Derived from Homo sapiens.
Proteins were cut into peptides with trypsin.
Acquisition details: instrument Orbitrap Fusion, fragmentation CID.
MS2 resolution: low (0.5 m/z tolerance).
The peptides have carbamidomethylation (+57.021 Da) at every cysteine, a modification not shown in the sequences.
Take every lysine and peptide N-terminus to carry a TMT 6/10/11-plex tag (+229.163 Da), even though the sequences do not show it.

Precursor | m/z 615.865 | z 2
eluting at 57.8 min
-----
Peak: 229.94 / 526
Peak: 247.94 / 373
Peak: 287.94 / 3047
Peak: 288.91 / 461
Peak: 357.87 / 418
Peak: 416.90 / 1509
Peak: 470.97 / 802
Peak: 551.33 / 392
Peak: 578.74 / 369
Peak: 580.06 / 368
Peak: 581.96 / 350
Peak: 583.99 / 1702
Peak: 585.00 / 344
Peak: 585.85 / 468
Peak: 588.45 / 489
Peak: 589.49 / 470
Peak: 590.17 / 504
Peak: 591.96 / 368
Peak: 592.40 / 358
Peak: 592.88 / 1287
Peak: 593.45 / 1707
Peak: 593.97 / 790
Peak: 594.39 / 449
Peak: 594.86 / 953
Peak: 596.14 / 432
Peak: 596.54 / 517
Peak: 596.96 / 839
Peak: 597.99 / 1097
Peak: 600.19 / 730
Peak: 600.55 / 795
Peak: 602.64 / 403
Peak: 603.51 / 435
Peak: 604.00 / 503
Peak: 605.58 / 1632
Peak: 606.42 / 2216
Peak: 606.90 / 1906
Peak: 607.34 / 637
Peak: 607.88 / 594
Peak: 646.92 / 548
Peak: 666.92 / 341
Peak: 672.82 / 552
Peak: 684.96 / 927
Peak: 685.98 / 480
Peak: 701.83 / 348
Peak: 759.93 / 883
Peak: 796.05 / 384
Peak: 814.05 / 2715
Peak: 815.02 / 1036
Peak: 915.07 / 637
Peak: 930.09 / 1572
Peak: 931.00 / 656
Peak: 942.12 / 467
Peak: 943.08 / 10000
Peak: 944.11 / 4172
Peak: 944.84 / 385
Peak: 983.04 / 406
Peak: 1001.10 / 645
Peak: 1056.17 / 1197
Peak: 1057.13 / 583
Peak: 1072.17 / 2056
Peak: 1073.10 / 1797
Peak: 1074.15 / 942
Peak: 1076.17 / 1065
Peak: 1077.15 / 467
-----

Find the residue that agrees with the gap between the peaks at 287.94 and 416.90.
gap=128.96; residue=glutamate (E); residue mass=129.04

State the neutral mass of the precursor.
It comes to 1229.715 Da, via (m/z − 1.00728) × 2.

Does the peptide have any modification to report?
No, none to report.

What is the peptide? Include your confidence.
AGLLTEEIR
Est. probability: 0.95

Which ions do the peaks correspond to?
287.94	y_2 +IR
416.90	y_3 +E
646.92	y_5 +TE
759.93	y_6 +L
930.09	y_8 +GL
357.87	b_2 +AG
470.97	b_3 +L
583.99	b_4 +L
684.96	b_5 +T
814.05	b_6 +E
943.08	b_7 +E
1056.17	b_8 +I
796.05	b_6-H2O
606.42	p-H2O²⁺
585.00	b_4 iso1
685.98	b_5 iso1
815.02	b_6 iso1
931.00	y_8 iso1
944.11	b_7 iso1
1057.13	b_8 iso1